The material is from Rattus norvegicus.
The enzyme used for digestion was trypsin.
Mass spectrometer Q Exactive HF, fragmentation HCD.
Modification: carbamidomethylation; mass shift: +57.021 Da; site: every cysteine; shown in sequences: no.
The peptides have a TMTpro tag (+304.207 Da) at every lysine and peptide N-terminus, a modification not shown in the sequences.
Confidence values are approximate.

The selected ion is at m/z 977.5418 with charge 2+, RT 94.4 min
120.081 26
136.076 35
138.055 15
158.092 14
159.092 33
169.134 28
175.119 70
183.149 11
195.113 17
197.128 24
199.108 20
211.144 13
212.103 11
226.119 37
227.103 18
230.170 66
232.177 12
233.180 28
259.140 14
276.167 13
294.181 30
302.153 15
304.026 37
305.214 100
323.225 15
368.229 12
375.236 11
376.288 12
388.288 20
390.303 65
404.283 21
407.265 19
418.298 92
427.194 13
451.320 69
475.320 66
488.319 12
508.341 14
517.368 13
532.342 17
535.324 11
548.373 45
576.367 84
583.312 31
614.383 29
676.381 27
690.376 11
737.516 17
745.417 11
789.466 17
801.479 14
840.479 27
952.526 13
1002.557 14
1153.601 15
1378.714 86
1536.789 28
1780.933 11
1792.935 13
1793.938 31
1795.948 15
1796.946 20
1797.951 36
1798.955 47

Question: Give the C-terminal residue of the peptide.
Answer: Arginine, i.e. R.

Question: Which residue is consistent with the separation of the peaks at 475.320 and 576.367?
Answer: Spacing 101.047 -> threonine (T), residue mass 101.048.

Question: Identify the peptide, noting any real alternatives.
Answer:
* LGTPQSNYLGMLVTR [very strong, 99%]

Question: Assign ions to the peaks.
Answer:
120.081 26 none
136.076 35 imm. Y
138.055 15 none
158.092 14 y1-NH3
159.092 33 none
169.134 28 none
175.119 70 y1
183.149 11 none
195.113 17 none
197.128 24 none
199.108 20 int(TP)
211.144 13 none
212.103 11 none
226.119 37 int(PQ)
227.103 18 none
230.170 66 none
232.177 12 none
233.180 28 none
259.140 14 y2-NH3
276.167 13 y2
294.181 30 none
302.153 15 int(LGM)
304.026 37 none
305.214 100 tag ion
323.225 15 none
368.229 12 none
375.236 11 y3
376.288 12 none
388.288 20 none
390.303 65 a1
404.283 21 none
407.265 19 none
418.298 92 b1
427.194 13 int(PQSN)
451.320 69 none
475.320 66 b2
488.319 12 y4
508.341 14 none
517.368 13 none
532.342 17 none
535.324 11 none
548.373 45 a3
576.367 84 b3
583.312 31 none
614.383 29 none
676.381 27 y6
690.376 11 none
737.516 17 none
745.417 11 none
789.466 17 y7
801.479 14 b5
840.479 27 none
952.526 13 y8
1002.557 14 b7
1153.601 15 y10
1378.714 86 y12
1536.789 28 y14
1780.933 11 none
1792.935 13 none
1793.938 31 none
1795.948 15 none
1796.946 20 none
1797.951 36 none
1798.955 47 none

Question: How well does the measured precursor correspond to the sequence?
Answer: Calculated m/z: 977.5412; error: +0.6 ppm.

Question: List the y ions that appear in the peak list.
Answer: y1, y2, y3, y4, y6, y7, y8, y10, y12 and y14.

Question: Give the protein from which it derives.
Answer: Peroxisomal acyl-coenzyme A oxidase 2 (Acox2, P97562), residues 283 to 297.

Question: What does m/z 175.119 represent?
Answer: What appears at m/z 175.119 is y1, namely the last residue (R), charge 1+.